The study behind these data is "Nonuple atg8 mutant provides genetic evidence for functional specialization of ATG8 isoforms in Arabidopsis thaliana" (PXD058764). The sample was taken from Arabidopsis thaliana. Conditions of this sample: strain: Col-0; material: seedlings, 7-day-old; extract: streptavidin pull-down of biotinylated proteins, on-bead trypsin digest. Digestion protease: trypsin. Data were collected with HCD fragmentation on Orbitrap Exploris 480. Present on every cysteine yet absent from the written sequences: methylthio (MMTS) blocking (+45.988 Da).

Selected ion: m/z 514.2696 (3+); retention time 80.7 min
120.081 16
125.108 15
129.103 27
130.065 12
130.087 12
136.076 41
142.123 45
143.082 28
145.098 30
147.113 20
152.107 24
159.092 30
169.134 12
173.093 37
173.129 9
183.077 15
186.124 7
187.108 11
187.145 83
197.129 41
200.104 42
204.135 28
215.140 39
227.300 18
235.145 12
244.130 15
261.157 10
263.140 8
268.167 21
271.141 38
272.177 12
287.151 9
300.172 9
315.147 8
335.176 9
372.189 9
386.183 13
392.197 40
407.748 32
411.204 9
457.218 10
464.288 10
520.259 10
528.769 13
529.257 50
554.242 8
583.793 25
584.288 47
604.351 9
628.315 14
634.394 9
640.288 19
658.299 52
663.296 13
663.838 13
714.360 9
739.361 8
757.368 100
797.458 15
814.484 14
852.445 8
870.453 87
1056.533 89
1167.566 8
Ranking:
1. LTAAQWLVEHGMGK, probability 0.99
Modified residues: none | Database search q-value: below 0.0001 | Observed mass: 1539.787 Da | Stretches of unproven order: A4-Q5
Fragment assignments: {"y7": 757.368, "y9": 1056.533, "y8": 870.453, "a2": 187.145, "y6": 658.299, "y5": 529.257, "y10-NH3^2+": 584.288, "AQ internal": 200.104, "b2-H2O": 197.129, "y4": 392.197, "b2": 215.140, "AAQ internal": 271.141, "TA internal": 173.093, "TA-CO internal": 145.098, "immonium W": 159.092, "AA internal": 143.082, "y2": 204.135, "y1-H2O": 129.103, "y10-H2O^2+": 583.793, "b3-H2O": 268.167, "y1": 147.113, "y6-H2O": 640.288, "TAA internal": 244.130, "y11^2+": 628.315, "y9^2+": 528.769, "y12^2+": 663.838, "AQW internal": 386.183, "y1-NH3": 130.087, "WL-CO internal": 272.177, "y2-NH3": 187.108, "AAQW internal": 457.218, "y9-NH3^2+": 520.259, "TAAQ internal": 372.189, "y13^2+": 714.360, "QW-CO internal": 287.151, "y3": 335.176, "WL internal": 300.172, "y7-H2O": 739.361, "y8-H2O": 852.445, "y10-NH3": 1167.566, "QW internal": 315.147, "y2-H2O": 186.124}